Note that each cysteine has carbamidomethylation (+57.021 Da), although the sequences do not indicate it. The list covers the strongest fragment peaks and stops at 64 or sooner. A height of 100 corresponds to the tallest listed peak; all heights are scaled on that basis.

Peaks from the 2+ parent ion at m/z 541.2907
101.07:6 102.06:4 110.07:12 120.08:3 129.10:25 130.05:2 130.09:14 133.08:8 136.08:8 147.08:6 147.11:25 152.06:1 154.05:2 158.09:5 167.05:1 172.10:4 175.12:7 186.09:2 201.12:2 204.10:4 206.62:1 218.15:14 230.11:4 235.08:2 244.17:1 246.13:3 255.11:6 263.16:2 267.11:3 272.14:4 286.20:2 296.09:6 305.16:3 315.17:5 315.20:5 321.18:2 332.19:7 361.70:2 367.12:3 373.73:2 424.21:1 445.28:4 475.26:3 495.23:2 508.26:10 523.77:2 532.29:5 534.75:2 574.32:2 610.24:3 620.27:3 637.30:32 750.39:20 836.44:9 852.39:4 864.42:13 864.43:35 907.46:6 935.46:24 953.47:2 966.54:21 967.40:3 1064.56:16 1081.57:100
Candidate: DRVHELNAK, 99%
Chemical formula: C45H76N16O15 | Monoisotopic mass: 1080.5676 Da | Share of listed intensity explained: 73% | Bond coverage: 7 of 8 | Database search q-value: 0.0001 | Protein match: Calsequestrin (casq1a, A0A0R4IKE0) | Residues: 33-41 | Residues the ladder does not order: V3-H4
Marked peaks: prec (1081.57); b7 (864.43); b5 (637.30); y1 (147.11); y1-H2O (129.10); b8 (935.46); y8 (966.54); b6 (750.39); y2 (218.15); y1-NH3 (130.09); imm. H (110.07); b4 (508.26); a7 (836.44); y3 (332.19); b2-NH3 (255.11); prec-H2O++ (532.29); y3-NH3 (315.17); internal NA-CO (158.09); y4 (445.28); b2 (272.14); imm. E (102.06); b5-NH3 (620.27); y8-NH3++ (475.26); internal HE (267.11); y5 (574.32); y2-NH3 (201.12); internal NA (186.09)

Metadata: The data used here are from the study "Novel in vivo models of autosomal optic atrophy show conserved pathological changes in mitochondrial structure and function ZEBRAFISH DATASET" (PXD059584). Sample origin: Danio rerio. Experimental condition: material: larval heads. The digesting enzyme was trypsin. The peptides were measured on Q Exactive. Multiply charged fragments may be listed at their singly charged m/z, since the data were charge-deconvoluted.